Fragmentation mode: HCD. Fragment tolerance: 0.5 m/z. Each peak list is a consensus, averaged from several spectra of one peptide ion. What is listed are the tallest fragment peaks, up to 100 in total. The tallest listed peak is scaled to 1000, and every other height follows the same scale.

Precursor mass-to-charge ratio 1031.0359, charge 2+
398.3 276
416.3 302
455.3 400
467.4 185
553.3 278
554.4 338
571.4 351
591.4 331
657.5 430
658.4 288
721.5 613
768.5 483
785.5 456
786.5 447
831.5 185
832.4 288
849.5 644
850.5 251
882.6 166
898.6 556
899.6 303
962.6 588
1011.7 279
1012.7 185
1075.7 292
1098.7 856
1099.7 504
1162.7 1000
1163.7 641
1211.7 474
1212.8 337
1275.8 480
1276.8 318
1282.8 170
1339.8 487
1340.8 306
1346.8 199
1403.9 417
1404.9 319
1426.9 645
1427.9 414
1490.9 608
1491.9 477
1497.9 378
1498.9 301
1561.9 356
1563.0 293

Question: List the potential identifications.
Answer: SQVNAASGAISLIQLQEGM(ox)K
P(correct): 99%
Other possibilities: -

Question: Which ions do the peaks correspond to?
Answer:
  721.5 y6
  849.5 y7
  962.6 y8
  1075.7 y9
  1162.7 y10
  1275.8 y11
  1346.8 y12
  1403.9 y13
  1490.9 y14
  1561.9 y15
  571.4 b6
  658.4 b7
  831.5 y7-H2O
  832.4 y7-NH3
  553.3 b6-H2O
  554.4 b6-NH3
  768.5 b9-H2O
  882.6 b10-NH3
  850.5 y7 isotope
  1163.7 y10 isotope
  1276.8 y11 isotope
  1404.9 y13 isotope
  1491.9 y14 isotope
  1563.0 y15 isotope

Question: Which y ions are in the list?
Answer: y6, y7, y8, y9, y10, y11, y12, y13, y14 and y15.

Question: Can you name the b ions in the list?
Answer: b6 and b7.

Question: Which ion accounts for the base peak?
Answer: m/z 1162.7 is labelled y10, which refers to the last 10 residues (SLIQLQEGMK), charge 1+.

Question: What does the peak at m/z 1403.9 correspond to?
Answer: The signal at m/z 1403.9 corresponds to y13, namely the last 13 residues (GAISLIQLQEGMK), charge 1+.